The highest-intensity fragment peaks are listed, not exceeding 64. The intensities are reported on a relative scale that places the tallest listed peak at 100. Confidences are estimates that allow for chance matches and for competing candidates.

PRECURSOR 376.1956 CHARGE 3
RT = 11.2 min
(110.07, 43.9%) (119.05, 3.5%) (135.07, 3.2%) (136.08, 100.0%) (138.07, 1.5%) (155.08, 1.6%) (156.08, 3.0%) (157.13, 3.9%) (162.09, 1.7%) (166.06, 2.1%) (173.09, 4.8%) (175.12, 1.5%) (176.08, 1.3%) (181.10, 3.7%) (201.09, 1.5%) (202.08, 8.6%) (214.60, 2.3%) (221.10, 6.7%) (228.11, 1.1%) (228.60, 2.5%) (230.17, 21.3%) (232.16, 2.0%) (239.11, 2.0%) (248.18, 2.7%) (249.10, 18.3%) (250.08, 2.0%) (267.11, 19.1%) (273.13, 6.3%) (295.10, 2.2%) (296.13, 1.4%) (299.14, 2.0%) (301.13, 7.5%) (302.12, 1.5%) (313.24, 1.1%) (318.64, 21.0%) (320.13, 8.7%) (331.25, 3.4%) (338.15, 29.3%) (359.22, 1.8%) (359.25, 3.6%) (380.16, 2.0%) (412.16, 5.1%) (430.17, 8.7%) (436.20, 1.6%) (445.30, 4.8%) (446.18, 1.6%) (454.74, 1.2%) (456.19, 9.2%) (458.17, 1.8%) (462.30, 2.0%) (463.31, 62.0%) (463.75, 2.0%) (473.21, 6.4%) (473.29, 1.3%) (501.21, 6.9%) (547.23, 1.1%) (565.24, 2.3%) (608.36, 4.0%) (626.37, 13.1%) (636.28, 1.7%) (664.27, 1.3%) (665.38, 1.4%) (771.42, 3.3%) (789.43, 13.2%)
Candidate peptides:
1) AEHYYSK[+229.1629] [90%]
Precursor error: -0.7 ppm
Explained intensity: 78%
Backbone bonds with an ion: 4 of 6
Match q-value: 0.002
Observed mass: 1125.565 Da
Annotated peaks: y2 = 463.31, y2^2+ = 232.16, y3 = 626.37, y4 = 789.43, y5^2+ = 463.75, b2 = 201.09, b3 = 338.15, b4 = 501.21, b5 = 664.27, y1-NH3 = 359.25, y2-H2O = 445.30, y3-H2O = 608.36, y4-H2O = 771.42, y5-H2O^2+ = 454.74, b3-H2O = 320.13, a2 = 173.09, a4 = 473.21, a5 = 636.28, int EH-CO = 239.11, int EH-H2O = 249.10, int EH = 267.11, int HY-CO = 273.13, int HY = 301.13, int EHY-H2O = 412.16, int EHY = 430.17, H immonium = 110.07, Y immonium = 136.08, cleaved tag = 230.17

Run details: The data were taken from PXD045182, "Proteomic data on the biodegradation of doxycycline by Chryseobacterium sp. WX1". The specimen is from Chryseobacterium sp. P567. Experimental condition: strain: WX1; material: cells; time: 24 h; medium: doxycycline degradation medium. Enzymatic digestion was performed using trypsin. The instrument in this experiment was Orbitrap Exploris 480; ions were fragmented by HCD.